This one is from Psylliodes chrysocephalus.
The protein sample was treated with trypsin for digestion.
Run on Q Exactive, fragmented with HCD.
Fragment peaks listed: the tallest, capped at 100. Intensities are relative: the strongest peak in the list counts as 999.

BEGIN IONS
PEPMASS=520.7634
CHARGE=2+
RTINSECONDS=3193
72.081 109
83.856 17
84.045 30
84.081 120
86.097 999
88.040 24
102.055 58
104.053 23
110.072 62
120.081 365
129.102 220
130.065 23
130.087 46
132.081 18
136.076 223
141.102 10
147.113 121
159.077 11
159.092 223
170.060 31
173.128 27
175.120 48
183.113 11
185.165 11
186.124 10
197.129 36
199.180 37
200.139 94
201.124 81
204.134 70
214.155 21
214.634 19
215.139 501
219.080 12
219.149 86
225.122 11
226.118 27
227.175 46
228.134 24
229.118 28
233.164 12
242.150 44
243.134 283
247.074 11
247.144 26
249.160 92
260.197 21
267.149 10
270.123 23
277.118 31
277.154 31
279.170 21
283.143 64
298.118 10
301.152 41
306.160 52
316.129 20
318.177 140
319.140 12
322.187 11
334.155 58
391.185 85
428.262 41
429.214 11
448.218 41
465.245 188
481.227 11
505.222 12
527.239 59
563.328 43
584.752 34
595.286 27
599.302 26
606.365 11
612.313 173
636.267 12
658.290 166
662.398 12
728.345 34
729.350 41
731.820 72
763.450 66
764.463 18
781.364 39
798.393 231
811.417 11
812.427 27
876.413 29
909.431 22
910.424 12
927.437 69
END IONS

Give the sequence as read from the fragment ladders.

Precursor (2+) at m/z 520.7634: neutral mass 1039.512 Da.

The y ions, taken from the C-terminus, build up from water plus a proton (19.018):
y1 147.113: +128.095 = K
y2 204.134: +57.021 = G
y3 318.177: +114.043 = N
y4 465.245: +147.068 = F
y5 612.313: +147.068 = F
y6 798.393: +186.080 = W
y7 927.437: +129.044 = E
How far from the last y ion to MH+? 113.08 = L/I

Here is the b series, read from the N-terminus and starting from a proton (1.007):
b2 243.134: +242.127 = perhaps E + L/I, or K + N (order unknown)
b3 429.214: +186.080 = W

The peptide assignment is IEWFFNGK, for which the calculated mass is 1039.513 Da. The steps do not tell L from I, so the letters chosen there are not shown by the ladders.

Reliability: confident
Assigned peaks: 84.045 imm. E-H2O, 84.081 imm. K-NH3, 86.097 imm. L/I, 102.055 imm. E, 120.081 imm. F, 129.102 y1-H2O+, 130.087 y1-NH3+, 147.113 y1+, 159.092 imm. W, 186.124 y2-H2O+, 204.134 y2+, 215.139 a2+, 225.122 b2-H2O+, 243.134 b2+, 298.118 EW-H2O internal, 301.152 y3-NH3+, 306.160 WF-CO internal, 316.129 EW internal, 318.177 y3+, 319.140 FNG internal, 334.155 WF internal, 391.185 y6-NH3++, 429.214 b3+, 448.218 y4-NH3+, 465.245 y4+, 481.227 WFF internal, 595.286 y5-NH3+, 612.313 y5+, 781.364 y6-NH3+, 798.393 y6+, 909.431 y7-H2O+, 927.437 y7+